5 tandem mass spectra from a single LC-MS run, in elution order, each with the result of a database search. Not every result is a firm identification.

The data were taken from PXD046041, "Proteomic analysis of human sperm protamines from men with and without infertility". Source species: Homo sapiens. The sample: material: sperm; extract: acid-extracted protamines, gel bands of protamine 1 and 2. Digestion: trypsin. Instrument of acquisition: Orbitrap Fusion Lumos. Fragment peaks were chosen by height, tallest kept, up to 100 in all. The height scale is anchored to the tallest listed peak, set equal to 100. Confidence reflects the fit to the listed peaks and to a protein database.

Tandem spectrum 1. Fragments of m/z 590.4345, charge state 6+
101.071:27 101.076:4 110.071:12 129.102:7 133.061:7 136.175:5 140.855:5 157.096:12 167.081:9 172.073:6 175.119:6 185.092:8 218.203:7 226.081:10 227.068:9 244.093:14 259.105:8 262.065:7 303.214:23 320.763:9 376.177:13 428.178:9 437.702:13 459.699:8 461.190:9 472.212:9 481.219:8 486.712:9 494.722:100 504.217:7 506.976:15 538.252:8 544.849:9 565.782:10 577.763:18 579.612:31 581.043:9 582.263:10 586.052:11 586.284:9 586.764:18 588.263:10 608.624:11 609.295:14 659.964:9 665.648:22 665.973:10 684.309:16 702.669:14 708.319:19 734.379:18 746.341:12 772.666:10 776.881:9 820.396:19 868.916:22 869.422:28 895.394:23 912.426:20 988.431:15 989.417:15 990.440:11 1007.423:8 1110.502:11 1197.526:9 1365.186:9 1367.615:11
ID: GGQAHHGTQNPSQDQGNSPSGKGLSSQC(cam)SN(deam)TEKR
Confidence: leaning
Other candidates: GGQAHHGTQNPSQDQGNSPSGKGLSSQ(deam)C(cam)SNTEKR, doubtful
Taxon: Homo sapiens; Precursor neutral mass: 3536.563 Da
Peak annotations, assuming the first:
175.119,y1
303.214,y2
895.394,y7
1110.502,y9
1197.526,y10
1367.615,y12
684.309,y12(2+)
776.881,y14(2+)
820.396,y15(2+)
868.916,y16(2+)
579.612,y16(3+)
912.426,y17(2+)
608.624,y17(3+)
665.648,y19(3+)
588.263,b6
746.341,b8
437.702,b9(2+)
988.431,b10
494.722,b10(2+)
586.764,b12(2+)
708.319,b14(2+)
226.081,b3-NH3
577.763,b12-H2O(2+)
157.096,PS-CO internal
167.081,PS-H2O internal
172.073,GN internal
185.092,PS internal
244.093,QD internal
259.105,GNS internal
428.178,PSQD internal
101.071,imm(Q)
110.071,imm(H)
869.422,y16(2+) 13C

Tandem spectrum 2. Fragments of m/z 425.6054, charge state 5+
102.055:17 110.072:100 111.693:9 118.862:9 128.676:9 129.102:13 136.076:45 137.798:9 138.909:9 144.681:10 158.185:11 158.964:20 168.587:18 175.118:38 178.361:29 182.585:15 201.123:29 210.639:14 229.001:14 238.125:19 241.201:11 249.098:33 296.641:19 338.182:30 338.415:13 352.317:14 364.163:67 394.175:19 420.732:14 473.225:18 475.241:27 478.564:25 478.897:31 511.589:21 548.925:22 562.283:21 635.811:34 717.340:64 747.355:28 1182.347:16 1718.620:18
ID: PEHVEVYERTHGQSHYR
Confidence: confident
Other candidates: none close
Precursor error: -1.3 ppm; Bonds covered: 10 of 16; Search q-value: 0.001; Taxon: Homo sapiens; Precursor neutral mass: 2122.991 Da; Order not shown by the fragments: P1-H3, V4-E5, E8-H11
Peak annotations:
175.118,y1
338.182,y2
475.241,y3
238.125,y3(2+)
562.283,y4
747.355,y6
635.811,y10(2+)
717.340,y11(2+)
478.564,y11(3+)
511.589,y12(3+)
364.163,b3
182.585,b3(2+)
296.641,b5(2+)
478.897,b12(3+)
102.055,imm(E)
110.072,imm(H)
136.076,imm(Y)

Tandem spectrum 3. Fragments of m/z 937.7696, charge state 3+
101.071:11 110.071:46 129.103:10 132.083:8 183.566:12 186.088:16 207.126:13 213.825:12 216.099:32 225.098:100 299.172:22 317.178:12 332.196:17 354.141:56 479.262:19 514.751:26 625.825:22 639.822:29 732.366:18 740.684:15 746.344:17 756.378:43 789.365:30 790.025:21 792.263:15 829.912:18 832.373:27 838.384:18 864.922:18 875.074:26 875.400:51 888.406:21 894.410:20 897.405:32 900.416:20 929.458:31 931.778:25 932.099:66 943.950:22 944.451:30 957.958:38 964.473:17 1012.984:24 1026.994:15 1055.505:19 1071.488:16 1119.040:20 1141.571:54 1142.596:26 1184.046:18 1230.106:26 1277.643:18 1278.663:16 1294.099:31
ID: SHEVYRQQLHGQEQGHHGQEEQGL
Confidence: fairly confident
Other candidates: none close
Precursor error: +0.0 ppm; Bonds covered: 10 of 23; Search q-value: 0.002; Taxon: Homo sapiens; Precursor neutral mass: 2810.287 Da; Order not shown by the fragments: S1-H2, V4-Q7, G11-Q12, E13-H16, H17-Q19, Q22-L24
Peak annotations:
317.178,y3
897.405,y8
1294.099,y22(2+)
225.098,b2
354.141,b3
900.416,b7
514.751,b8(2+)
1141.571,b9
639.822,b10(2+)
732.366,b12(2+)
957.958,b16(2+)
1119.040,b19(2+)
299.172,y3-H2O
931.778,precursor-H2O(3+)
932.099,precursor-NH3(3+)
186.088,GQ internal
101.071,imm(Q)
110.071,imm(H)

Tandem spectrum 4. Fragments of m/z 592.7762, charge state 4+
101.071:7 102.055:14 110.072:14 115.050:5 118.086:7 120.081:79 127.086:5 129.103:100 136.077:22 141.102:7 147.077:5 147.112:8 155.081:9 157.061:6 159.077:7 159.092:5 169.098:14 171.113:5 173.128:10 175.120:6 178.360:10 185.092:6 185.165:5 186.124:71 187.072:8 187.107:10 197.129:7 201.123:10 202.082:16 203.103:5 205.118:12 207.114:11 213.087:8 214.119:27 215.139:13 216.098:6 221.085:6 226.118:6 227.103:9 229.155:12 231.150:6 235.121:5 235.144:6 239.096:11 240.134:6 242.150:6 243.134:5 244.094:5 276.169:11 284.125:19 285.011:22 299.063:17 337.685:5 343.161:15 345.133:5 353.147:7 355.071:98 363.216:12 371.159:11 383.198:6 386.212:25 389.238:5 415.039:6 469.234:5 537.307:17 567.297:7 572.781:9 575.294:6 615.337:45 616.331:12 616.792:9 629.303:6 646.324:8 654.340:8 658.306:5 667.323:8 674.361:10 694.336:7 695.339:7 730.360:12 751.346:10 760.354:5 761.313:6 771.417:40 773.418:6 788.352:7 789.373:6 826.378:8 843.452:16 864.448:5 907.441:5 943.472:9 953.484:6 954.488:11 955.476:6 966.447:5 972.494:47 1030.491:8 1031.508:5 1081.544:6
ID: FKPGESFGGETSNSGDPHKGFSV
Confidence: confident
Other candidates: none close
Precursor error: -0.4 ppm; Bonds covered: 12 of 22; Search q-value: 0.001; Taxon: Homo sapiens; Precursor neutral mass: 2367.076 Da; Order not shown by the fragments: F1-K2, P3-S6, E10-S12, G15-D16, K19-F21
Peak annotations:
118.086,y1
205.118,y2
537.307,y5
674.361,y6
337.685,y6(2+)
771.417,y7
386.212,y7(2+)
943.472,y9
1030.491,y10
572.781,y11(2+)
788.352,y16(2+)
276.169,b2
646.324,b6
907.441,b9
187.107,y2-H2O
658.306,y13-NH3(2+)
751.346,y15-NH3(2+)
207.114,b4-NH3(2+)
629.303,b6-NH3
244.094,GGE internal
284.125,PGE internal
363.216,PHK internal
371.159,PGES internal
654.340,PHKGFS internal
102.055,imm(E)
110.072,imm(H)
120.081,imm(F)

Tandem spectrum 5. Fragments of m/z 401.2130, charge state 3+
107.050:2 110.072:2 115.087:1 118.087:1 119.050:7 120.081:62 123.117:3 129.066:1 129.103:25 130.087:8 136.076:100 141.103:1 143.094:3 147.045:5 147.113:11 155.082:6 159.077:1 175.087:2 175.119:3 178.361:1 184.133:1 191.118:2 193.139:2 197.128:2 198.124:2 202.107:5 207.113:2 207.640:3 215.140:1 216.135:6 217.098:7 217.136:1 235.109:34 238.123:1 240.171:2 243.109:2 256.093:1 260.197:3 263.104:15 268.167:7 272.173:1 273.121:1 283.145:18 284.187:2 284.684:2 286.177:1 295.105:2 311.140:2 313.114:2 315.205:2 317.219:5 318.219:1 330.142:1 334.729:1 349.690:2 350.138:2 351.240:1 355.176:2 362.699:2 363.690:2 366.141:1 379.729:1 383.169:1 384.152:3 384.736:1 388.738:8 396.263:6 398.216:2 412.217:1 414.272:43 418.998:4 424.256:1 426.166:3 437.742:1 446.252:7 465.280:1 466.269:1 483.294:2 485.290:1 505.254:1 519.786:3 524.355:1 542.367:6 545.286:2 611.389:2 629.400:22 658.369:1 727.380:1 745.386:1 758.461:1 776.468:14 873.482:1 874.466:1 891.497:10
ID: YFDFSKPGIK
Confidence: confident
Other candidates: none close
Precursor error: -0.6 ppm; Bonds covered: 9 of 9; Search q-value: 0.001; Taxon: Homo sapiens; Precursor neutral mass: 1200.617 Da; Order not shown by the fragments: none
Peak annotations:
147.113,y1
260.197,y2
317.219,y3
414.272,y4
207.640,y4(2+)
542.367,y5
629.400,y6
315.205,y6(2+)
776.468,y7
388.738,y7(2+)
891.497,y8
446.252,y8(2+)
519.786,y9(2+)
311.140,b2
426.166,b3
129.103,y1-H2O
130.087,y1-NH3
396.263,y4-H2O
611.389,y6-H2O
758.461,y7-H2O
379.729,y7-H2O(2+)
873.482,y8-H2O
874.466,y8-NH3
437.742,y8-NH3(2+)
283.145,a2
155.082,PG internal
198.124,SK-H2O internal
207.113,FS-CO internal
216.135,SK internal
217.098,FS-H2O internal
235.109,FS internal
263.104,FD internal
268.167,PGI internal
350.138,DFS internal
120.081,imm(F)
136.076,imm(Y)